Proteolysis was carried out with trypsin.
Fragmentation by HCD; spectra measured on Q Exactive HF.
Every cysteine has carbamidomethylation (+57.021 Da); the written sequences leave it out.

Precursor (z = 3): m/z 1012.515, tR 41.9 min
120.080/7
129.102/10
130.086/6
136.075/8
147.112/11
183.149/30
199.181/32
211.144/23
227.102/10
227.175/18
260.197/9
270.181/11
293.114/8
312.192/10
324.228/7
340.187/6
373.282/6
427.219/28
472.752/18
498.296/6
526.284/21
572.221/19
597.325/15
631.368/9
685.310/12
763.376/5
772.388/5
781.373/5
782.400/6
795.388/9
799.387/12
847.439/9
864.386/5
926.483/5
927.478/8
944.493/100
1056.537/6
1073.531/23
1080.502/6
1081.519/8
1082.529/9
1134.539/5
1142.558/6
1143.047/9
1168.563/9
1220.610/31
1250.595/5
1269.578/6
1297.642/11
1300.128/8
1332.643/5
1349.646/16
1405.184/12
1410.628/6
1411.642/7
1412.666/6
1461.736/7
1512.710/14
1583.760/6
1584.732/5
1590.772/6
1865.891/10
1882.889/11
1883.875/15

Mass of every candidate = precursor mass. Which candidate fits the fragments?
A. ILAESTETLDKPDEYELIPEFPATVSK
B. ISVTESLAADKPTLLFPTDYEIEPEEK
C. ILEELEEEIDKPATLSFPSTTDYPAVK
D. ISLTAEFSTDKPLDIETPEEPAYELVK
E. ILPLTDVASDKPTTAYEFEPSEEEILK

The answer is E.

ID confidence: firm
Explained peaks:
immonium F	120.080
y(1)-H2O	129.102
y(1)-NH3	130.086
immonium Y	136.075
y(1)	147.112
internal-LP-CO	183.149
a(2)	199.181
internal-LP	211.144
internal-EP	227.102
b(2)	227.175
y(2)	260.197
internal-YE	293.114
internal-PLT	312.192
b(3)	324.228
y(3)	373.282
internal-PLTD	427.219
y(8)(2+)	472.752
internal-PLTDV	526.284
internal-PSEEE	572.221
internal-PLTDVA	597.325
y(5)	631.368
y(7)	847.439
y(8)-H2O	926.483
y(8)-NH3	927.478
y(8)	944.493
y(9)	1073.531
y(20)(2+)	1142.558
y(10)	1220.610
y(23)(2+)	1300.128
y(11)	1349.646
y(25)(2+)	1405.184
y(26)(2+)	1461.736
y(12)	1512.710
y(13)	1583.760
y(16)-NH3	1865.891
y(16)	1882.889